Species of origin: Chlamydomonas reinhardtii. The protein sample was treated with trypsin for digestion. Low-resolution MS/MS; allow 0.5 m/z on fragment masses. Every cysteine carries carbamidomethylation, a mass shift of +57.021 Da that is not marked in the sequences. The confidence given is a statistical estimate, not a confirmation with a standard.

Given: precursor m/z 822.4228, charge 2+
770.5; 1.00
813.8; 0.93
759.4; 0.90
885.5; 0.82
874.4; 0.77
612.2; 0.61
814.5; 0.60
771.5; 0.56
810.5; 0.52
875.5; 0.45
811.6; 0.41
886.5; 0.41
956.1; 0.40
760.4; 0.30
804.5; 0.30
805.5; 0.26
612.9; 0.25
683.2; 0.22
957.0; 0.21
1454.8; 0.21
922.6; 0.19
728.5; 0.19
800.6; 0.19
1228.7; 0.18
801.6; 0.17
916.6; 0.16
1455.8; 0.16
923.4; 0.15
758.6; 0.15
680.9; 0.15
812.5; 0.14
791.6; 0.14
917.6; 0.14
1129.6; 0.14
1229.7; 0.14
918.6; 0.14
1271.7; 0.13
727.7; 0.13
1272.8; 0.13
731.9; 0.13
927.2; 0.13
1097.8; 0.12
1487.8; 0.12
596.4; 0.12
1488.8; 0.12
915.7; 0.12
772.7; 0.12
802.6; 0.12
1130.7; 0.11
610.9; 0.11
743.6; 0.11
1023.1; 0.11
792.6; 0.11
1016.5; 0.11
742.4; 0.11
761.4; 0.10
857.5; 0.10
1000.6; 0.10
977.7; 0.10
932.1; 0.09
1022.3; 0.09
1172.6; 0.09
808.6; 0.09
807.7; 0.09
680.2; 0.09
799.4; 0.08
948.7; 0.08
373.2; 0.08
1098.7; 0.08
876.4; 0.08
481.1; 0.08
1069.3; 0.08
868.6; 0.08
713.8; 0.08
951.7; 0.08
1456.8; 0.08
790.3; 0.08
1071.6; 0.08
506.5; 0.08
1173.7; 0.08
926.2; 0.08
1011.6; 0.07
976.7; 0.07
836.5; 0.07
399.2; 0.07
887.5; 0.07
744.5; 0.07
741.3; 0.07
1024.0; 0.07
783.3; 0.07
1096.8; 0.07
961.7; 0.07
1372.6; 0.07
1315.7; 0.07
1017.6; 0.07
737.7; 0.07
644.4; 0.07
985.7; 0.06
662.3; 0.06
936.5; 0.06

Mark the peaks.
770.5 is y8, 813.8 is p-H2O++, 759.4 is b7, 885.5 is y9, 874.4 is b8, 771.5 is y8 iso1, 875.5 is b8 iso1, 886.5 is y9 iso1, 760.4 is b7 iso1, 1228.7 is b12, 1129.6 is b11, 1229.7 is b12 iso1, 1271.7 is y13, 1272.8 is y13 iso1, 1487.8 is y15, 1488.8 is y15 iso1, 1130.7 is b11 iso1, 1016.5 is b10, 742.4 is b7-NH3, 857.5 is b8-NH3, 1000.6 is y10, 1172.6 is y12, 373.2 is b3, 868.6 is y9-NH3, 1071.6 is y11, 1173.7 is y12 iso1, 399.2 is y4-NH3, 741.3 is b7-H2O, 1372.6 is b14, 1315.7 is b13, 1017.6 is b10 iso1, 644.4 is b6

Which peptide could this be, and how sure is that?
1. RSEVTADDAALVSGPR	firm

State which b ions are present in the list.
b3, b6, b7, b8, b10, b11, b12, b13 and b14.

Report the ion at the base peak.
m/z 770.5 corresponds to y8, i.e. the last 8 residues (AALVSGPR), charge 1+.

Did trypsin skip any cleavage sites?
1; cleavage was missed after R1.